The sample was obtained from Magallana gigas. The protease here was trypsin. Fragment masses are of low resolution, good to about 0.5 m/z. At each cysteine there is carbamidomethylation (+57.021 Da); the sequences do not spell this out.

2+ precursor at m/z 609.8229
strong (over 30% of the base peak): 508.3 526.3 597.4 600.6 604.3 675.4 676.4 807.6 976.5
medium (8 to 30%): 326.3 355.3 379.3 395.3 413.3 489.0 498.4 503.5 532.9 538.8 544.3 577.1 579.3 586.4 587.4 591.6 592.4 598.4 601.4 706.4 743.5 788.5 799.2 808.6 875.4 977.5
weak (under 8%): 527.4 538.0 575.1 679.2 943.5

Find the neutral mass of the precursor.
1217.631 Da, i.e. (m/z − 1.00728) × 2.

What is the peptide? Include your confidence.
EITSLAPQTMK (confidence 0.99)

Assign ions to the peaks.
379.3: y3; 413.3: b4-H2O; 489.0: y9 2+; 526.3: b5-H2O; 527.4: b5-H2O iso1; 544.3: b5; 586.4: y5-H2O; 597.4: b6-H2O; 598.4: b6-H2O iso1; 600.6: p-H2O 2+; 604.3: y5; 675.4: y6; 676.4: y6 iso1; 788.5: y7; 875.4: y8; 976.5: y9; 977.5: y9 iso1

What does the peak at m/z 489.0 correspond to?
Ion y9 2+ is the peak at m/z 489.0: the last 9 residues (TSLAPQTMK), charge 2+.

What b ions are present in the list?
b5.